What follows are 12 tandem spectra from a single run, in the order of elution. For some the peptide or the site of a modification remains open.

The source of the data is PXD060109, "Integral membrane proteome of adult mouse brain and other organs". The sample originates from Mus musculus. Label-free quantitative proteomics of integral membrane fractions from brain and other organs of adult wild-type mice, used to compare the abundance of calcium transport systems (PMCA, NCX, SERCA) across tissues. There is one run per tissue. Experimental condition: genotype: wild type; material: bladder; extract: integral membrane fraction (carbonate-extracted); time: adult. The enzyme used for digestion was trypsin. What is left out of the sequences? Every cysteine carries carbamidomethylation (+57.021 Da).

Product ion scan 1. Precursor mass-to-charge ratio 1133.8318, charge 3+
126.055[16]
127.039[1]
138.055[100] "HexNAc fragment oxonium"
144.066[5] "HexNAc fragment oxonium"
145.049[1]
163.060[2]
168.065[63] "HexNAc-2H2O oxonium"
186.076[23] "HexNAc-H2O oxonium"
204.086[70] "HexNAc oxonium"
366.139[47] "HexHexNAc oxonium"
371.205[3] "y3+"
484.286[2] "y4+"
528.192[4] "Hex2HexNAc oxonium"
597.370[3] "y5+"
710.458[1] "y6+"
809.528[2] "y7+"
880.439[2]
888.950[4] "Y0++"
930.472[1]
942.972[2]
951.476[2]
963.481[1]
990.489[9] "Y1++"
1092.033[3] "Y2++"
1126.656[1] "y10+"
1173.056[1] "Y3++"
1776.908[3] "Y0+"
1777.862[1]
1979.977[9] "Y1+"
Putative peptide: FTCN[Glycan:HexNAc4Hex5]QTTDVIIIHSK (confidence 0.90)
PTMs: an N-glycan of composition HexNAc4Hex5 on N4; Bond coverage: 6 of 14; Protein's organism: Mus musculus

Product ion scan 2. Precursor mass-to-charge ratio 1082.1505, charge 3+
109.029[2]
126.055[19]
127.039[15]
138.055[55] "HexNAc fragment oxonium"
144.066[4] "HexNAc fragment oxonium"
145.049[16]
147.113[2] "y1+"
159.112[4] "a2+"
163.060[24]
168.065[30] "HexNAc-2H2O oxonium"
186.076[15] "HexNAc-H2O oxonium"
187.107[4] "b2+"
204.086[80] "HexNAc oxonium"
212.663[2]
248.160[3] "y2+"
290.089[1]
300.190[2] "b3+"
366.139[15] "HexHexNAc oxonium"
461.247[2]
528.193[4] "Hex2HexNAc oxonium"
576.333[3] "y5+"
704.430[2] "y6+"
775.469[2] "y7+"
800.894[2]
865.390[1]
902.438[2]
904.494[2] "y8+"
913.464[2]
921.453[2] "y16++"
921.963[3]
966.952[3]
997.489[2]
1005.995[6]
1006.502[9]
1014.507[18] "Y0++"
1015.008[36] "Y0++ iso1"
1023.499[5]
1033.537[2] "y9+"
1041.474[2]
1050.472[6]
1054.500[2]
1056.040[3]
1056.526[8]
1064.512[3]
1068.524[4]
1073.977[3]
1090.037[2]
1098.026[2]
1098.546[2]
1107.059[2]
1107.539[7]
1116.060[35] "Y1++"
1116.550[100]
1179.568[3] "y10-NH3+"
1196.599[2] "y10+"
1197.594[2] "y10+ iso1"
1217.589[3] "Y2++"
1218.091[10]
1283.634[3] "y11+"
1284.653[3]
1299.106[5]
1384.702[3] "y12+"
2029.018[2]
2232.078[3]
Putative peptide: SVLEN[Glycan:HexNAc2Hex5]TTSYEEAKNTLTK (confidence 0.90)
PTMs: an N-glycan of composition HexNAc2Hex5 on N5; Bond coverage: 12 of 17; Protein's organism: Mus musculus

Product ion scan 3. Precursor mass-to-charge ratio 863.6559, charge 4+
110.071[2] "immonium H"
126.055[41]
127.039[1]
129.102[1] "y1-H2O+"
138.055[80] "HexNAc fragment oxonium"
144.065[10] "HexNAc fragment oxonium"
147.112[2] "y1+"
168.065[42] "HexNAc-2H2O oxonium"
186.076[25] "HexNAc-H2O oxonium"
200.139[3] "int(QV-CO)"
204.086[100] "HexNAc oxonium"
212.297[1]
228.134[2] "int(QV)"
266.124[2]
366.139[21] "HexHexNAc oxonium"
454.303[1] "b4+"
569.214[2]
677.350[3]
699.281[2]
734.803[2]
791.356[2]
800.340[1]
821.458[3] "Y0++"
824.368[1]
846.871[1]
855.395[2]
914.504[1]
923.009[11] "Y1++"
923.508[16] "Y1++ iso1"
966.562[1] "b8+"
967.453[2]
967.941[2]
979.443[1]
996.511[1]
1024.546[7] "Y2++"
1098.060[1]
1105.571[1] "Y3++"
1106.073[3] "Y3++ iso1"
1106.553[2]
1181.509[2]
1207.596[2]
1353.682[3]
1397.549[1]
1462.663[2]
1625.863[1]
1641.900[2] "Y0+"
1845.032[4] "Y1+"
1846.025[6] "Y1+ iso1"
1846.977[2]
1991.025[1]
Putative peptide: LLQVVYLHSNNITK carrying about 1810 Da of N-glycan of unsettled composition (confidence 0.90)

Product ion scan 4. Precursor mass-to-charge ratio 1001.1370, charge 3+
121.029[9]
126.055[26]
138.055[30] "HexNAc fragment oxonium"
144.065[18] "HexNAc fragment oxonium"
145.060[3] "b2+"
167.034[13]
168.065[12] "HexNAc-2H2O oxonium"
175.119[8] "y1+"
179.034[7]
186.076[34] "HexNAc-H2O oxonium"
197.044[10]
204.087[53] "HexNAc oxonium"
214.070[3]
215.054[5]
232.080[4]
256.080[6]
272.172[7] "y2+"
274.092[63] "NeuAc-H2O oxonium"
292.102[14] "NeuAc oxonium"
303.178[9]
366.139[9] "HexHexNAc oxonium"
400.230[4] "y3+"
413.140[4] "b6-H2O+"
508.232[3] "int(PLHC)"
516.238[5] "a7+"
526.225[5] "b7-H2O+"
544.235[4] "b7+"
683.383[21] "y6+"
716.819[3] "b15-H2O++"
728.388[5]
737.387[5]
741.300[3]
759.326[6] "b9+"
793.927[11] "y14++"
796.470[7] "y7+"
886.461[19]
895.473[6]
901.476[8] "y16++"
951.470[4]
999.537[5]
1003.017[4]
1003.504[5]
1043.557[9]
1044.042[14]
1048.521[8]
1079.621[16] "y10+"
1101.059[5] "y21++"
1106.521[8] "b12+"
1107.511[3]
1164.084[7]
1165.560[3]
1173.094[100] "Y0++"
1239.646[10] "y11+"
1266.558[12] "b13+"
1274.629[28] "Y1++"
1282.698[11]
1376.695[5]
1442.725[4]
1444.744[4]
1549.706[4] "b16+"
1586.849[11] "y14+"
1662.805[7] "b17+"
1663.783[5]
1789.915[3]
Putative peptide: SGDGGGLSQPLHCPSVLPSVQPR and O-linked sugar of composition HexNAc1Hex1NeuAc1 (+656.228 Da), position not fixed by the fragments (confidence 0.90)

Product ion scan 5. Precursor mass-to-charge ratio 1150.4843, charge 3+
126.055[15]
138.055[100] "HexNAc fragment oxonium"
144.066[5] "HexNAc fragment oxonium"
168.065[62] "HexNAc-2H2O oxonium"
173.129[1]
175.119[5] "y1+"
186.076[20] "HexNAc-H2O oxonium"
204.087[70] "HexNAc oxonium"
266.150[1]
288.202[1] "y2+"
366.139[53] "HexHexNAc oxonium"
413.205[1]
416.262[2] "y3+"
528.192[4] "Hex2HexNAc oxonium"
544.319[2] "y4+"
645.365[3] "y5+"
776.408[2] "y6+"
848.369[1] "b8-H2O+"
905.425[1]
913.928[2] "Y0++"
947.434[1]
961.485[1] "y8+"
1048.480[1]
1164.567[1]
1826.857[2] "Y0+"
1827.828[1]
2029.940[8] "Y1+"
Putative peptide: GTFTDCALAN[Glycan:HexNAc4Hex5]MTQQIR (confidence 0.90)
PTMs: an N-glycan of composition HexNAc4Hex5 on N10; Bond coverage: 7 of 15; Protein's organism: Mus musculus

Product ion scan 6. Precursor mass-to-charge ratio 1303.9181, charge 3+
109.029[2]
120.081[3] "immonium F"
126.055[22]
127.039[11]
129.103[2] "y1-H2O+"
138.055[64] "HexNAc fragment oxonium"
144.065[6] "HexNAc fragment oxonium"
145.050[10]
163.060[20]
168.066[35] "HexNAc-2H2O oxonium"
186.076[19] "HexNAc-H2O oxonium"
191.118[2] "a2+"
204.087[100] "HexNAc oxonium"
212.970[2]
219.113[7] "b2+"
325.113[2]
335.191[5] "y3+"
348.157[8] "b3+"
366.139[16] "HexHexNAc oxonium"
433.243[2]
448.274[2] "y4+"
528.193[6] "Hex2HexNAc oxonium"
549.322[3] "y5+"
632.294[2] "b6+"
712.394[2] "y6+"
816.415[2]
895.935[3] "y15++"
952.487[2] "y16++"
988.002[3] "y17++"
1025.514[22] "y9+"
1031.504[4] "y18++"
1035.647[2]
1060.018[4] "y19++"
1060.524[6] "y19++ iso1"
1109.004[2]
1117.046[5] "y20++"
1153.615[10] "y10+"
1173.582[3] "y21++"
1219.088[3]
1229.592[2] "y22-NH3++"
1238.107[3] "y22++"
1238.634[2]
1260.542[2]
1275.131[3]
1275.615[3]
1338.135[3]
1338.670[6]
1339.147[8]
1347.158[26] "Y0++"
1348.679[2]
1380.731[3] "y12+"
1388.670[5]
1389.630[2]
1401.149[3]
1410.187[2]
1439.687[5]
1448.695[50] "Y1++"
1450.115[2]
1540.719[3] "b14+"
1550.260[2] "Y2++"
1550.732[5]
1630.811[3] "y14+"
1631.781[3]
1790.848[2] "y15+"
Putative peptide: FAEIN[Glycan:HexNAc2Hex5]GSALCSYNIKPSEYTLTSK (confidence 0.90)
PTMs: an N-glycan of composition HexNAc2Hex5 on N5; Bond coverage: 16 of 23; Protein's organism: Mus musculus

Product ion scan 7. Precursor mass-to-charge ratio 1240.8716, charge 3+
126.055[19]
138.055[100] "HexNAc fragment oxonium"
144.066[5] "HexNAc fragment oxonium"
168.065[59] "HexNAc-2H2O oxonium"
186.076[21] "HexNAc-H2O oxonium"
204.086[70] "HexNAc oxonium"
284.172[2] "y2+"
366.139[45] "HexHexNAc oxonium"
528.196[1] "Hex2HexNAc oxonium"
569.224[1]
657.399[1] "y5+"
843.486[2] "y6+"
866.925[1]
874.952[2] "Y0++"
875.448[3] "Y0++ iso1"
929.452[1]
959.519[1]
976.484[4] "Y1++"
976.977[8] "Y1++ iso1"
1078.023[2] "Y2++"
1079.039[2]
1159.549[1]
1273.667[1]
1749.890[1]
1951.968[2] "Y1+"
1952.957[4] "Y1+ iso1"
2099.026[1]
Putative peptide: ASGNFSQVDWFLIHK with an N-glycan of about 1972 Da, composition not settled (confidence 0.90)

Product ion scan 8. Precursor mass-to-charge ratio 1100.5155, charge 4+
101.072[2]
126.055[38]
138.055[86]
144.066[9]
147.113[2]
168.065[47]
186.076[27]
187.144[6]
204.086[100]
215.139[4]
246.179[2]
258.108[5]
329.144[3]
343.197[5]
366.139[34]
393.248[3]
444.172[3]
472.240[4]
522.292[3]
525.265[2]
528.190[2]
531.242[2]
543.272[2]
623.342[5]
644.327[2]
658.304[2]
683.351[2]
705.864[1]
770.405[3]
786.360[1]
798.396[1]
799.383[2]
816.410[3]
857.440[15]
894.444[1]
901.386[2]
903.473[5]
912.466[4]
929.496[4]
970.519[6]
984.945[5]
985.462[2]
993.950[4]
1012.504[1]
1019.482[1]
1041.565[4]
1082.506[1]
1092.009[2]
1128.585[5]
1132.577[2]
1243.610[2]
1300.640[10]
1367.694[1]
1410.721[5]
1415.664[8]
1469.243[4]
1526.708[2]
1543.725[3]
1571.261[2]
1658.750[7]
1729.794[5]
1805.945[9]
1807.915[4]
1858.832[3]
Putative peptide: no reliable match

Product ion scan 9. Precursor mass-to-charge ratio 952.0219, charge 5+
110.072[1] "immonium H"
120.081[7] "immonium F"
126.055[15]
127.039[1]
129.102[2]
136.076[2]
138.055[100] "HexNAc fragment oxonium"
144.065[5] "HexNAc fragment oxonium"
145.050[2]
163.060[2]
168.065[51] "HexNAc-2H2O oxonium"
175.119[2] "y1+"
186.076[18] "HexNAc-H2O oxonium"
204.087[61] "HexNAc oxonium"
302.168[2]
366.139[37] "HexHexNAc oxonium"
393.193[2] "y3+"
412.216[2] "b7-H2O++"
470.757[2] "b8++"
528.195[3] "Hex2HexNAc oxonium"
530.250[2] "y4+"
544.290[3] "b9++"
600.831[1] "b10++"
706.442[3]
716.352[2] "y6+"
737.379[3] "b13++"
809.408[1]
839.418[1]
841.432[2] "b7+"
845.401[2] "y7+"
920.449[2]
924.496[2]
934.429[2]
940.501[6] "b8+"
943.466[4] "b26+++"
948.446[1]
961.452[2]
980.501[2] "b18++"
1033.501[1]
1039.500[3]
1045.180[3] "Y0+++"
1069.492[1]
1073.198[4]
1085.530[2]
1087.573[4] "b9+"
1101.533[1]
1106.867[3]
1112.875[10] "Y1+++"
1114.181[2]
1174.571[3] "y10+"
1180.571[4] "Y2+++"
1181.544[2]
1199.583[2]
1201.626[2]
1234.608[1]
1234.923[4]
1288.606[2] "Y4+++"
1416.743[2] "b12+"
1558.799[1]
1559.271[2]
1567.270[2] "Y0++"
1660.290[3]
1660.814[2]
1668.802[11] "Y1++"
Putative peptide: RHAELSFVFLTDGVTGN[Glycan:HexNAc4Hex5]DSLEESVHSMR (confidence 0.90)
PTMs: an N-glycan of composition HexNAc4Hex5 on N17; Bond coverage: 13 of 27; Protein's organism: Mus musculus

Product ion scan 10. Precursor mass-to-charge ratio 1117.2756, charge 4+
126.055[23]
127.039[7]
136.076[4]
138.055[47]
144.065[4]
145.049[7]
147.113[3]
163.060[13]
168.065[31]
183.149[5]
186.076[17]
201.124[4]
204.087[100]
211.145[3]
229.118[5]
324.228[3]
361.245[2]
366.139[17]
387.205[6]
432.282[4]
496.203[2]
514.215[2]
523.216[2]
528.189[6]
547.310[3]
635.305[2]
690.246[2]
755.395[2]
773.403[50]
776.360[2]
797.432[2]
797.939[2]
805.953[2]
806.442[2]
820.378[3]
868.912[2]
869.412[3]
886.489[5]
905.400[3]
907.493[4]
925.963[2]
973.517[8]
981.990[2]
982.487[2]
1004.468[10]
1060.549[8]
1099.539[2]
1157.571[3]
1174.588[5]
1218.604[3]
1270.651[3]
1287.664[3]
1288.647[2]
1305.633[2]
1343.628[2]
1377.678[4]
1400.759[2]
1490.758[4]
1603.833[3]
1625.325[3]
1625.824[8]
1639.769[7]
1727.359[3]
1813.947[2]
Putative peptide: not identified

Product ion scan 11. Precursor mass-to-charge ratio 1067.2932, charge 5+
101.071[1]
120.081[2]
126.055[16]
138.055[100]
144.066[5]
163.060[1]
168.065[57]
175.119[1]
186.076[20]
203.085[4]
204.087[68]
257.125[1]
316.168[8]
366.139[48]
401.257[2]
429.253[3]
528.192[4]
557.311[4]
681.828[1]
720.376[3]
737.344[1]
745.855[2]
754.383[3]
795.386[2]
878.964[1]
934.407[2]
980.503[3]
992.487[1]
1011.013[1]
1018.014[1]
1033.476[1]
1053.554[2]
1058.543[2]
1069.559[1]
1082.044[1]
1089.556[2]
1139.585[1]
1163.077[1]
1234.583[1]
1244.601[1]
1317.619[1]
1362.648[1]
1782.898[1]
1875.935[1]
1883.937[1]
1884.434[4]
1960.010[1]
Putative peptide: unknown

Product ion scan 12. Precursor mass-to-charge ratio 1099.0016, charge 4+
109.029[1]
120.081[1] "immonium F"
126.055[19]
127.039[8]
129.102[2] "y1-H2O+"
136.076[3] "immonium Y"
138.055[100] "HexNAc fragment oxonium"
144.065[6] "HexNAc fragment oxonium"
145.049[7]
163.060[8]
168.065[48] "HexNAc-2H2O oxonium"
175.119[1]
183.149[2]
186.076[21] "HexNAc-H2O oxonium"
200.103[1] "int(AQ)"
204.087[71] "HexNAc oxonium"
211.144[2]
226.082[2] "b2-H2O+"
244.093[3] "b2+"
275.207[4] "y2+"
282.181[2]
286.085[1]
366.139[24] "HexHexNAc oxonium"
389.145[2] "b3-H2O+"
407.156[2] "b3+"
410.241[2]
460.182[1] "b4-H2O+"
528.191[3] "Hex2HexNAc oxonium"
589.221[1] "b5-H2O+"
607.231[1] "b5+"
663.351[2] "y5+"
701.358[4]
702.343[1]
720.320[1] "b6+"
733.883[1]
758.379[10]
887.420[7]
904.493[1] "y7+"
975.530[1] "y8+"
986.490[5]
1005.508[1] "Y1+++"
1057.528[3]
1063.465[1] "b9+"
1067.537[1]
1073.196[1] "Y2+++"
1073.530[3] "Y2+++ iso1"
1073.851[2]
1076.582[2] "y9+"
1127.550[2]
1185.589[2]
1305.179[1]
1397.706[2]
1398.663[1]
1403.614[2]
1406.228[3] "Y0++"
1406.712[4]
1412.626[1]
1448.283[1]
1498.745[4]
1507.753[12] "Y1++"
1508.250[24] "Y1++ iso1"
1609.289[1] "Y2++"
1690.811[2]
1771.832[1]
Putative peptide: ENYAELLDDGFLKN[Glycan:HexNAc3Hex6]ITAQICIDKK (confidence 0.90)
PTMs: an N-glycan of composition HexNAc3Hex6 on N14; Bond coverage: 10 of 23; Protein's organism: Mus musculus